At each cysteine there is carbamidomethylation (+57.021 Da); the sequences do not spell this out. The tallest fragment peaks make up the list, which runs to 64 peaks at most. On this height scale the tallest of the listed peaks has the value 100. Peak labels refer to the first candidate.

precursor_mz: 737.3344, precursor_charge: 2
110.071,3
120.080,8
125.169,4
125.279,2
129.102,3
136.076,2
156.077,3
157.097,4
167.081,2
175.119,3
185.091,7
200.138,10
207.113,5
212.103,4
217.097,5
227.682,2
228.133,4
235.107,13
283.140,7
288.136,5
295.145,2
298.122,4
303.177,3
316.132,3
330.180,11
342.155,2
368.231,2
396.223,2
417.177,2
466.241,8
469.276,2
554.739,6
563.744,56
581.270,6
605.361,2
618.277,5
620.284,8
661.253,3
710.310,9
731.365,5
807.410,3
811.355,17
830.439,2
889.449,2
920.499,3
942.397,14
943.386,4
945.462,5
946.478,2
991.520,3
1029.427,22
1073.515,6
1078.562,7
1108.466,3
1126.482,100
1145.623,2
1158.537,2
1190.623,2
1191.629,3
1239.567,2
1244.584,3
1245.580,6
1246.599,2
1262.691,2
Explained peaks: y1 = 175.119, y3 = 303.177, y4 = 466.241, y5 = 581.270, y6 = 710.310, y7 = 811.355, y8 = 942.397, y9 = 1029.427, y10 = 1126.482, y10++ = 563.744, y11 = 1239.567, y11++ = 620.284, b2 = 235.107, y10-H2O = 1108.466, y10-H2O++ = 554.739, b2-H2O = 217.097, b3-H2O = 330.180, a2 = 207.113, PS-CO internal = 157.097, PS-H2O internal = 167.081, PS internal = 185.091, PSM-H2O internal = 298.122, PSM internal = 316.132, PSMT internal = 417.177, PSMTED internal = 661.253, Imm-F = 120.080, Imm-Y = 136.076
Candidate peptides:
- FSIPSMTEDYAGR (0.99)
Modified residues: none
Precursor error: -4.3 ppm
Matched intensity: 72%
Protein match: Leukocyte immunoglobulin-like receptor subfamily B member 4 (LILRB4, Q8NHJ6)
Organism: Homo sapiens
Observed mass: 1472.654 Da
Order not shown by the fragments: F1-S2, A11-G12

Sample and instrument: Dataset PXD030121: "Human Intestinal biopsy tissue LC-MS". Origin (species): Homo sapiens. Experimental condition: material: colon biopsy tissue; clinical group: severe ulcerative colitis; treatment: none (no infliximab history). The enzyme used for digestion was trypsin. Instrument: Orbitrap Exploris 480 (fragmentation by HCD).